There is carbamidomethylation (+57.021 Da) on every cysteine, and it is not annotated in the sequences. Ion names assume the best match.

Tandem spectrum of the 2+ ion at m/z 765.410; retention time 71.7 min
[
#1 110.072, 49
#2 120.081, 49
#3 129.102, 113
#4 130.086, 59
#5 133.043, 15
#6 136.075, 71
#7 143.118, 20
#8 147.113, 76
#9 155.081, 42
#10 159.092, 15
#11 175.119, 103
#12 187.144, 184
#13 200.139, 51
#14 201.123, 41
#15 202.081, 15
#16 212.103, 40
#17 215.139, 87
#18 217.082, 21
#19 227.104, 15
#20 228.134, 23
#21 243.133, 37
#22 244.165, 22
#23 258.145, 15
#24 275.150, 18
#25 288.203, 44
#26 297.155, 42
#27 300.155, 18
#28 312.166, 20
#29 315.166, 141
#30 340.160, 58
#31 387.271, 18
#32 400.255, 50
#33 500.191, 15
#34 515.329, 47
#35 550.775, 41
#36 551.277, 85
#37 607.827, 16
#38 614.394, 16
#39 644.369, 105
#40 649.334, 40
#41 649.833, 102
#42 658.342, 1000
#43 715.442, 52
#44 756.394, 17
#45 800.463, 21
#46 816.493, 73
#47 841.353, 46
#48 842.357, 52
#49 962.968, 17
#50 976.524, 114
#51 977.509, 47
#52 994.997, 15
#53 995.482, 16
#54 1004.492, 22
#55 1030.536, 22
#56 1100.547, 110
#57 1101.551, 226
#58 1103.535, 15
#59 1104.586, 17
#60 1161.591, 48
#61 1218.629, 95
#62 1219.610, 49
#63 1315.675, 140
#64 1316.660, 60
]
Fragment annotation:
175.119  y1 +R
288.203  y2 +L
387.271  y3 +V
515.329  y4 +Q
614.394  y5 +V
715.442  y6 +T
816.493  y7 +T
976.524  y8 +C
1104.586  y9 +Q
1218.629  y11 +GG
1315.675  y12 +P
658.342  y12^2
215.139  b2 +TL
649.334  y12-H2O^2
649.833  y12-NH3^2
187.144  a2
155.081  internal-PG
200.139  internal-VQ-CO
201.123  internal-TV
212.103  internal-PGG
228.134  internal-VQ
340.160  internal-PGGQ
500.191  internal-PGGQC
133.043  imm. C(cam)
Candidate: TLPGGQCTTVQVLR
Probability correct: 0.99
Runners-up: none
Elemental formula: C64H112N20O21S
Monoisotopic mass: 1528.8032 Da
From protein: Phospholipase D2 (PLD2, O14939)
Position in protein: 595-608
Observed mass: 1528.805 Da
Order not shown by the fragments: T1-L2

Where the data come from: organism=Homo sapiens. Recorded for this sample: material: cultured cells; medium: RPMI 1640 with 10% fetal calf serum. Tandem mass spectra were obtained by HCD.